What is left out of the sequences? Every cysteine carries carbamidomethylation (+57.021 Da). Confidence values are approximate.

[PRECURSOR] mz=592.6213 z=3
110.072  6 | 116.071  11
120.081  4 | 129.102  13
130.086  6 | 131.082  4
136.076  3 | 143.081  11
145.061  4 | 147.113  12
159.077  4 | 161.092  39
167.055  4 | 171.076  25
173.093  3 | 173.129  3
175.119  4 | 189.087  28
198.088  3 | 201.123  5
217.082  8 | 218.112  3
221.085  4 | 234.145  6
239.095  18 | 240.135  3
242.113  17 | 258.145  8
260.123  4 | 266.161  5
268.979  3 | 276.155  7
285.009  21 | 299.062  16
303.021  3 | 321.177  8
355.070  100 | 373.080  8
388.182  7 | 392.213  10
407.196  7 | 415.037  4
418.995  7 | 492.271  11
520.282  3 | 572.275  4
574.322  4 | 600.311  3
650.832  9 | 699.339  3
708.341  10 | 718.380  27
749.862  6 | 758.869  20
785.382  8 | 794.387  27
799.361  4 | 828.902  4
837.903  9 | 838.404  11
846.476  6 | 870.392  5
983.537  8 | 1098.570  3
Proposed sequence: TSATDTTDHKPTLMEK
How sure: almost certain, 99%
Other possibilities: -
Monoisotopic mass: 1774.8407 Da; Explained intensity: 56%; Cleavages seen: 14 of 15; Taxon: Phaffia rhodozyma; Precursor neutral mass: 1774.842 Da
Interpreted peaks: 147.113 [y1+] | 276.155 [y2+] | 407.196 [y3+] | 520.282 [y4+] | 718.380 [y6+] | 846.476 [y7+] | 983.537 [y8+] | 492.271 [y8++] | 1098.570 [y9+] | 600.311 [y10++] | 650.832 [y11++] | 708.341 [y12++] | 758.869 [y13++] | 794.387 [y14++] | 837.903 [y15++] | 189.087 [b2+] | 260.123 [b3+] | 129.102 [y1-H2O+] | 130.086 [y1-NH3+] | 258.145 [y2-H2O+] | 699.339 [y12-H2O++] | 749.862 [y13-H2O++] | 785.382 [y14-H2O++] | 828.902 [y15-H2O++] | 171.076 [b2-H2O+] | 242.113 [b3-H2O+] | 161.092 [a2+] | 131.082 [int(SA-CO)] | 159.077 [int(SA)] | 173.093 [int(AT)] | 217.082 [int(TD)] | 266.161 [int(HK)] | 572.275 [int(PTLME)] | 110.072 [Imm-H] | 838.404 [y15++ 13C]

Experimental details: Source species: Phaffia rhodozyma. The proteins were cleaved with trypsin. Measured on Q Exactive HF-X (HCD).